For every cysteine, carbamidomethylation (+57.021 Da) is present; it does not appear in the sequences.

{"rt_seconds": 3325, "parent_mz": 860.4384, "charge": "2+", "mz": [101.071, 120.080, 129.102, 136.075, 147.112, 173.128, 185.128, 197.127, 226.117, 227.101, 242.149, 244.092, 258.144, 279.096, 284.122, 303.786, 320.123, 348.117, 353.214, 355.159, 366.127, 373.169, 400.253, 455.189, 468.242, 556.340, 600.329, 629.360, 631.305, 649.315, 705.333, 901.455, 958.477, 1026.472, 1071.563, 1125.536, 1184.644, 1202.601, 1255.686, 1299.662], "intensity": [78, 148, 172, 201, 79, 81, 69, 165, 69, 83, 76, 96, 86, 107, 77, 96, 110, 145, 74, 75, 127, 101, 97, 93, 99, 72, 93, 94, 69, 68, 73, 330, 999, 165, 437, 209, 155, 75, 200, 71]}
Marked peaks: y(1) 147.112, y(8) 901.455, y(9) 958.477, y(10) 1071.563, y(11) 1184.644, y(12) 1255.686, b(2) 279.096, b(3) 366.127, b(6) 649.315, y(1)-H2O 129.102, b(3)-H2O 348.117, b(6)-H2O 631.305, int(AL) 185.128, int(PE) 227.101, int(EN) 244.092, int(SVA) 258.144, int(GPE) 284.122, int(DSVA) 373.169, immonium Y 136.075
Interpretation: YDSVALLGPENELTAK, 0.99
Precursor mass error: -6.1 ppm
Share of listed intensity explained: 63%
Measured neutral mass: 1718.862 Da

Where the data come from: The sample material stems from Actinia fragacea. The sample: extract: SDT buffer protein extract, trypsin digest. Enzyme used for proteolysis: trypsin. The fragmentation method was HCD, and the measurements were made on Q Exactive HF.